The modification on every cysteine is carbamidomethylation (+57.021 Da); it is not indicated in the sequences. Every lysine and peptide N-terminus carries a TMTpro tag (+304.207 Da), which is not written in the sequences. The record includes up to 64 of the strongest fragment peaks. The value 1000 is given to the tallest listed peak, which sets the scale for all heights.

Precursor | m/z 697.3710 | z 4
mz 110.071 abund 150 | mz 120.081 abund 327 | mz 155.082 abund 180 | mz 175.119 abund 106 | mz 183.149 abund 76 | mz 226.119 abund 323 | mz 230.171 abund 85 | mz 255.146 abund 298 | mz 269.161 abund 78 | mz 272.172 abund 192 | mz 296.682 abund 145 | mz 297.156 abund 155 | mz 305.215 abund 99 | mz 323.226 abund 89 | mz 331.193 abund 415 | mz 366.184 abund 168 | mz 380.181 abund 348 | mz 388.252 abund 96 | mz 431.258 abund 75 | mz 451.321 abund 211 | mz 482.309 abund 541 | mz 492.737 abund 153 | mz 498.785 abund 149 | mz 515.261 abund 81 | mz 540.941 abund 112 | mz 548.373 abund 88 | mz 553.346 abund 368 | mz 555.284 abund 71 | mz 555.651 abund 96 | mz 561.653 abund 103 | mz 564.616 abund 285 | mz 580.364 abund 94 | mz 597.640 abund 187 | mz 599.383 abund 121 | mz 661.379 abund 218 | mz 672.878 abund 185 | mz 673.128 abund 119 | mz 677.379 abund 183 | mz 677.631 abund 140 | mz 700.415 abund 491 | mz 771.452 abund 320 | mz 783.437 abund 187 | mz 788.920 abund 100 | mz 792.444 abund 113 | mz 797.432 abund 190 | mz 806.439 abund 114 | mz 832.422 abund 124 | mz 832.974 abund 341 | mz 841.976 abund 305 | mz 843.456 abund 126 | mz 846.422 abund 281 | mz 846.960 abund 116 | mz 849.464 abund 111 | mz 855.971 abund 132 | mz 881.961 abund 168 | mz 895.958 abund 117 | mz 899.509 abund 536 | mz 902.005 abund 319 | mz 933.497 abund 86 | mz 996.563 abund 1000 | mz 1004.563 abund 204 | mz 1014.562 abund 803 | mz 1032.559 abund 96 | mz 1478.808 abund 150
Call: MRS[Phospho]PQPARPGSAAVPGAAFAPIPR - 99%
Mods: phosphorylation on S3
Elemental formula: C114[13C]7H198N35[15N]2O34PS
Calculated mass: 2785.4536 Da
Bond coverage: 14 of 23
Species: Homo sapiens
Neutral mass: 2785.455 Da
Order taken from the database: M1-R2, P4-Q5, P6-R8, P9-A12, G16-A17, P21-I22
Assignments: 120.081 is F immonium, 155.082 is internal PG, 175.119 is y1+, 226.119 is internal PQ, 255.146 is y2-NH3+, 272.172 is y2+, 296.682 is b2++, 297.156 is internal QPA, 305.215 is cleaved tag, 331.193 is b3-H3PO4++, 380.181 is b3++, 482.309 is y4+, 492.737 is b5++, 498.785 is y10++, 515.261 is internal PGAAFA, 540.941 is b12+++, 553.346 is y5+, 564.616 is b13+++, 597.640 is b14+++, 661.379 is b3-H3PO4+, 672.878 is p-H3PO4++++, 673.128 is p-H3PO4++++ 13C, 700.415 is y6+, 771.452 is y7+, 797.432 is b13-H3PO4++, 846.422 is b13++, 895.958 is b14++, 899.509 is y9+, 902.005 is y19++, 996.563 is y10+, 1014.562 is y21++, 1478.808 is y16+

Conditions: Sampled organism(s): Homo sapiens. Sample conditions: strain: HEC-50B; material: cells; time: 12 days culture; extract: phosphopeptides (Fe-NTA enrichment); mixed conditions: wild type and MAPK14 knockout, 2D monolayer and 3D spheroid; fraction: 3. The enzyme used for digestion was trypsin. The peptide ions were fragmented by HCD; the mass spectrometer was Orbitrap Exploris 480.